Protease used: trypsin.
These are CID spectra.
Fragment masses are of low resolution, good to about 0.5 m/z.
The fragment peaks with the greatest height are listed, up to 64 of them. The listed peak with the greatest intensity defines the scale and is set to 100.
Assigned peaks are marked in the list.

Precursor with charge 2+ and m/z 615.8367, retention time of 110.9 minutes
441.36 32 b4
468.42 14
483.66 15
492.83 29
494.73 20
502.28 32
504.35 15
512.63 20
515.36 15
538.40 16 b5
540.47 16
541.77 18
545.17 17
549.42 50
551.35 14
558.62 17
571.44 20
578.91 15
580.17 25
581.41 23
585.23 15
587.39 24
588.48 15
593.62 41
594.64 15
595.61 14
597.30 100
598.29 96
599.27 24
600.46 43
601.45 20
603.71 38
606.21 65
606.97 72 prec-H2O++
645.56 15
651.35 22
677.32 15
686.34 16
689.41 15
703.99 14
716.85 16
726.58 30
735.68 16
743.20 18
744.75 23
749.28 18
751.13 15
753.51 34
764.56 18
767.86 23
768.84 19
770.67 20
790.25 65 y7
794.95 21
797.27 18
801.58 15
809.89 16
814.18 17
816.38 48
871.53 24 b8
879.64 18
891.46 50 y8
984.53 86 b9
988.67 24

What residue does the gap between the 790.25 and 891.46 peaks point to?
The two peaks differ by 101.21; this matches threonine (T), residue mass 101.05.

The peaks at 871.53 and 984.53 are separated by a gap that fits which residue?
With a residue mass of 113.08, leucine or isoleucine (L/I) matches the gap of 113.00.

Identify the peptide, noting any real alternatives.
  IIITPM[Oxidation]EGLLD (99%)

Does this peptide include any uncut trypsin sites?
Zero.

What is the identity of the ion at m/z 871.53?
Ion b8 is the peak at m/z 871.53: the first 8 residues (IIITPMEG), charge 1+.

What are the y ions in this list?
y7 and y8.